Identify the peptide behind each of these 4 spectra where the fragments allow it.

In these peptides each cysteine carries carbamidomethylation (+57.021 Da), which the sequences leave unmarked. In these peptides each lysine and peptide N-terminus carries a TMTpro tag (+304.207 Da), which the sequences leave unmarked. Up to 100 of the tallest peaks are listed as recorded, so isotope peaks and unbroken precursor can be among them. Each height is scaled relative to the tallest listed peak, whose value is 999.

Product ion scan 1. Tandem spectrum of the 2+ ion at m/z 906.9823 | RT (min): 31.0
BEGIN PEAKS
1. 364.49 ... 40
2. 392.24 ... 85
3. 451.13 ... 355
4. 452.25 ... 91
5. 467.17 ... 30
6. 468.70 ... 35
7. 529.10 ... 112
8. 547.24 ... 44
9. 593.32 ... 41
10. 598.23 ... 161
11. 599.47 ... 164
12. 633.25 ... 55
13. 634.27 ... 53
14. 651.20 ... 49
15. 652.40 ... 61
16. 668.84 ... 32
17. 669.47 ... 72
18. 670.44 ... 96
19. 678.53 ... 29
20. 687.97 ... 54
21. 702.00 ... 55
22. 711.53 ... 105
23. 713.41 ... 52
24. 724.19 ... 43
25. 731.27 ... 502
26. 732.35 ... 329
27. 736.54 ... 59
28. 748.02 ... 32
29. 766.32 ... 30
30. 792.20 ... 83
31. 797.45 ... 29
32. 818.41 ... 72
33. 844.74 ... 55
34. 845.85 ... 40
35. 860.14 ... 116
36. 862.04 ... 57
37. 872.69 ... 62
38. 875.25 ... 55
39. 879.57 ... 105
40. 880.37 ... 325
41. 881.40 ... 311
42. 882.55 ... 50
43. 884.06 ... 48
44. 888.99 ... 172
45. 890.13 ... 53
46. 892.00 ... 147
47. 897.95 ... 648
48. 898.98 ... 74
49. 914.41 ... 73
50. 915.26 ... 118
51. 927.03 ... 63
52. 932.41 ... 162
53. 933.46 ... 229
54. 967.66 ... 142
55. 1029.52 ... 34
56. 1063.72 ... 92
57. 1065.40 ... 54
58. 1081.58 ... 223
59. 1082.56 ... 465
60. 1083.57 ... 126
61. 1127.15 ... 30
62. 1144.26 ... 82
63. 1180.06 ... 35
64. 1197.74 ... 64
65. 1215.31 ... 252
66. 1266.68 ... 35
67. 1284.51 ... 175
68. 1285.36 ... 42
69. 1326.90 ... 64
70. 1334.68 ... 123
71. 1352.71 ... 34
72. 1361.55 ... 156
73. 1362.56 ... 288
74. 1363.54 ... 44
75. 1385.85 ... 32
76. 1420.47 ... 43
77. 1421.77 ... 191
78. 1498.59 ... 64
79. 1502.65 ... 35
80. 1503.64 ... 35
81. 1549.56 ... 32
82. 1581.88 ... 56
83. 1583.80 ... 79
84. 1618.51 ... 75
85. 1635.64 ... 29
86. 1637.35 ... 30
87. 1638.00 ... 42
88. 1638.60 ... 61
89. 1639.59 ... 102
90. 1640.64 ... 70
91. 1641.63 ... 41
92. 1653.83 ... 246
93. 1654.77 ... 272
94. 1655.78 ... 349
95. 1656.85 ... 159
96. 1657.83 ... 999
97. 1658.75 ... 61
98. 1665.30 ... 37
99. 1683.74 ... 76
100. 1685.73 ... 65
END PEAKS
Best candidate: SHSDNSPNAFK at M+1 (strong); alternatively SHSDNSPN(+0.98)AFK (very weak)
Labelled peaks, assuming the first: 731.27 -> b4; 451.13 -> y1; 880.37 -> y5; 1081.58 -> y7; 932.41 -> b6; 598.23 -> y2 or b3-H2O; 1361.55 -> b10; 967.66 -> y6; 915.26 -> b6-NH3; 529.10 -> b2; 452.25 -> y1 isotope; 392.24 -> b1; 914.41 -> b6-H2O; 669.47 -> y3; 652.40 -> y3-NH3; 713.41 -> b4-H2O; 1029.52 -> b7; 766.32 -> y4-NH3

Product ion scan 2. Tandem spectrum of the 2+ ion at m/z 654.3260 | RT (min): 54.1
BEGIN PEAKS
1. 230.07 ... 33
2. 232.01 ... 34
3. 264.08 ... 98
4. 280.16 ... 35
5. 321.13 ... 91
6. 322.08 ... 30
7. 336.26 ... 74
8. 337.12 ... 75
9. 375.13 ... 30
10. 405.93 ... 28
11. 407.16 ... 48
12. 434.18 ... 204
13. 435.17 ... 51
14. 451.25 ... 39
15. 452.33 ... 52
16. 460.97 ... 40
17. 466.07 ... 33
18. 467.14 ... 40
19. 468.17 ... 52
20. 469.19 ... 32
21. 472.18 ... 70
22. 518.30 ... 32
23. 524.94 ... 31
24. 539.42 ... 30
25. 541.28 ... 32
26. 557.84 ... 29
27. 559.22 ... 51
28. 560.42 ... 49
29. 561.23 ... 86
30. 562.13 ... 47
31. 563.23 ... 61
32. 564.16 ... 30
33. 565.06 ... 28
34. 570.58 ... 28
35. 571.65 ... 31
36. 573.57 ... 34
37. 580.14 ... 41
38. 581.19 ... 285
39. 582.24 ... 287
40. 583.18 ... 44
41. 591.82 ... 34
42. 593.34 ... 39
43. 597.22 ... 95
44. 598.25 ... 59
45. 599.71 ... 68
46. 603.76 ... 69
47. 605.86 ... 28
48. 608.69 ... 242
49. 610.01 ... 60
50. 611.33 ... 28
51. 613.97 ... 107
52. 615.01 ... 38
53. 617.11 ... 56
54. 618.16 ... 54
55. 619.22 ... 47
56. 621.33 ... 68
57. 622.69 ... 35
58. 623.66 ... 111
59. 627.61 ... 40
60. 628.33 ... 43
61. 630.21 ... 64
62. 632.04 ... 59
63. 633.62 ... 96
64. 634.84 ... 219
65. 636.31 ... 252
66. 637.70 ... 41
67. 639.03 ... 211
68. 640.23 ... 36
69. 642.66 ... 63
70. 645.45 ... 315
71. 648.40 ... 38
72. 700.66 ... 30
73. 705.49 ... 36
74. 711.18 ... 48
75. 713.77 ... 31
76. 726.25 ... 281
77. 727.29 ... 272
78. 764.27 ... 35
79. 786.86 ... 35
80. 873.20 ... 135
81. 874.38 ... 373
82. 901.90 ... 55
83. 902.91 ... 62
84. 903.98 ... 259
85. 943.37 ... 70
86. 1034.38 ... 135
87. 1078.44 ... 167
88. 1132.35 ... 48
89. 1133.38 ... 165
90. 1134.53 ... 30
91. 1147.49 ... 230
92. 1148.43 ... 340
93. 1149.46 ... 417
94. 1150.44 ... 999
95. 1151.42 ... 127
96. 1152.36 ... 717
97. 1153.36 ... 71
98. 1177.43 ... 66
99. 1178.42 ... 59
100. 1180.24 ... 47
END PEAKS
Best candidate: EYEFCVR at M+1 (very weak)
Labelled peaks: 581.19 -> y4; 726.25 -> b3; 434.18 -> b1 or y3; 873.20 -> y6 or b4; 597.22 -> b2; 1132.35 -> b6

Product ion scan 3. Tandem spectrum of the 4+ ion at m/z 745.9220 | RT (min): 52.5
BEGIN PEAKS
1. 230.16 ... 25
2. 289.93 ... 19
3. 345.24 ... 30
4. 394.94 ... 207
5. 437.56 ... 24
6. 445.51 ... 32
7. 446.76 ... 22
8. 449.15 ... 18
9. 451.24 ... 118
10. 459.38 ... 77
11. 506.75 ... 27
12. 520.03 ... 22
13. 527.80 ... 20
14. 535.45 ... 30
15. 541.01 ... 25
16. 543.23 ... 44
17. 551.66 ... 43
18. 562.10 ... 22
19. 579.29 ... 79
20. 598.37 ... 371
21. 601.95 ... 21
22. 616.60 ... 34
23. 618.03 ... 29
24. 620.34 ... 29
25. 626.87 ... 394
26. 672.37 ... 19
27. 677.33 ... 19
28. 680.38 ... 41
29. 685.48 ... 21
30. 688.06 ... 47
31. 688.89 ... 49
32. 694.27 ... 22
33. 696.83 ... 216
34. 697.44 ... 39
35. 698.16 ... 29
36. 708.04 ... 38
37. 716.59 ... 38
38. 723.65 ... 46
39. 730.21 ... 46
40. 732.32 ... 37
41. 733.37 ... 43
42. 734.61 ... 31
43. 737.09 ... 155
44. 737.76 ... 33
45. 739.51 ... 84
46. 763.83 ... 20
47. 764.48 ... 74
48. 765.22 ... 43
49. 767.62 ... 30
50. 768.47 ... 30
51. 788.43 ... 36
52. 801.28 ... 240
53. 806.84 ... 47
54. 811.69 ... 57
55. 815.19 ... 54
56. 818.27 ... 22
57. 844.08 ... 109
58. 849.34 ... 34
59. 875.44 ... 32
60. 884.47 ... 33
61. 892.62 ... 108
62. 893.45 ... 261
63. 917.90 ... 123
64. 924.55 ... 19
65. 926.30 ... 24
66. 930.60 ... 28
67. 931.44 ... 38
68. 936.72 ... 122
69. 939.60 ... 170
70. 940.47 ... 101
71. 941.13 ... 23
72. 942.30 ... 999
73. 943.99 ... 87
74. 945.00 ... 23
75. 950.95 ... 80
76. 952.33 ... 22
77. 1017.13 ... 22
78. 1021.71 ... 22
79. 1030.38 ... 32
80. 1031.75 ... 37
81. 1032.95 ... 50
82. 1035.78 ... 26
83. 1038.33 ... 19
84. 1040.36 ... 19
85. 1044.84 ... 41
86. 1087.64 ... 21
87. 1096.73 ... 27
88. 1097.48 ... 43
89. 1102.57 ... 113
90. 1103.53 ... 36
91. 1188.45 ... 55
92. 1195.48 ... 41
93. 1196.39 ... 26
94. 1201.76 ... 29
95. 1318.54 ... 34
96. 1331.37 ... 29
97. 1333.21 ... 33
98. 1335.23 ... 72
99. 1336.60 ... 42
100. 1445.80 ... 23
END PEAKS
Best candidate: VRIDEYDYSKPIQGQQK at M+1 (strong)
Labelled peaks: 626.87 -> b10(3+); 598.37 -> b7(2+); 893.45 -> y10(2+); 801.28 -> b15(3+); 696.83 -> b12(3+); 394.94 -> b4(2+); 939.60 -> b10(2+); 451.24 -> y1; 1102.57 -> y7; 844.08 -> b16(3+); 892.62 -> y5; 739.51 -> b13(3+); 950.95 -> y11(2+); 579.29 -> y2; 764.48 -> y4; 811.69 -> y9(2+); 1195.48 -> b7; 1103.53 -> y7 isotope; 788.43 -> b4; 1096.73 -> y13(2+); 1196.39 -> b7 isotope; 1445.80 -> b9

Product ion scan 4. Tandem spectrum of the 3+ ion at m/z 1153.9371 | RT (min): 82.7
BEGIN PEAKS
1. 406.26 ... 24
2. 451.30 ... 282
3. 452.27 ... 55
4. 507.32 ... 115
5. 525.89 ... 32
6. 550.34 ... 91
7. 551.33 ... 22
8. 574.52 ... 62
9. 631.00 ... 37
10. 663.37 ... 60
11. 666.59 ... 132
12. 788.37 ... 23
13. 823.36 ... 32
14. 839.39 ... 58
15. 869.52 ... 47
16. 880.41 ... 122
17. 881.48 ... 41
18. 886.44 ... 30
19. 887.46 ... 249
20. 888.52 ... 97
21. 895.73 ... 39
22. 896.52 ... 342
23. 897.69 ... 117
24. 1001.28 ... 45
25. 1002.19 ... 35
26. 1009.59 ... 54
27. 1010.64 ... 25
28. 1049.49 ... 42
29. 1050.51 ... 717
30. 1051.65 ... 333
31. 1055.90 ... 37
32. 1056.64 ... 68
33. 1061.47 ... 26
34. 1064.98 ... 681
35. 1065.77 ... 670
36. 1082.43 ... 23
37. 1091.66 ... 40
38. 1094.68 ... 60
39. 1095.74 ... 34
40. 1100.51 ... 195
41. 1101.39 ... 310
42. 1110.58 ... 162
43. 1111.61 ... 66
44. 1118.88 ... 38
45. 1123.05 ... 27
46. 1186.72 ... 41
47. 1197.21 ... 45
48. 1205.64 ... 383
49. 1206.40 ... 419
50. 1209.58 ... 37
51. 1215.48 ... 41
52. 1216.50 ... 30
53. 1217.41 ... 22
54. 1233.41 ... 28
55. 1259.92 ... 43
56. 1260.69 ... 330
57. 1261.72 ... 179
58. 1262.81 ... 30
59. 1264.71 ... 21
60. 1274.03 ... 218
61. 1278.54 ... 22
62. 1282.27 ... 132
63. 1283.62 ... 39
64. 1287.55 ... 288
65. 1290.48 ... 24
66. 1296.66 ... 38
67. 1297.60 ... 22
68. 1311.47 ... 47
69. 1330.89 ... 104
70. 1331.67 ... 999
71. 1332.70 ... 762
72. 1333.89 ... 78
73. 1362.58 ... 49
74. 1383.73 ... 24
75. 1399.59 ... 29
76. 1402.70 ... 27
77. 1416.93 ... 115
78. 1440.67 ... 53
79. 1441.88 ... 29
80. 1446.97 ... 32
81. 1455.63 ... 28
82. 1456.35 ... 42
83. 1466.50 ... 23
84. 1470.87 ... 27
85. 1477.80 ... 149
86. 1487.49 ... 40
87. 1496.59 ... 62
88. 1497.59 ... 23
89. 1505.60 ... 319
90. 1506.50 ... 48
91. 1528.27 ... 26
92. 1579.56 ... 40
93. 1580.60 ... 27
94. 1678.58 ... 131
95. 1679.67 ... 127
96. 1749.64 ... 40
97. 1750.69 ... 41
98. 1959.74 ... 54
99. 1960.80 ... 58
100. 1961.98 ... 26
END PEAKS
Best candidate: no reliable match

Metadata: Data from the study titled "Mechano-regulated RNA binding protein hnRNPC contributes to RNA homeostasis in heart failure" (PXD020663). Biological source: Homo sapiens. The enzyme used for digestion was trypsin. Measured on Orbitrap Fusion Lumos (CID). Expect fragment mass errors of up to 0.5 m/z.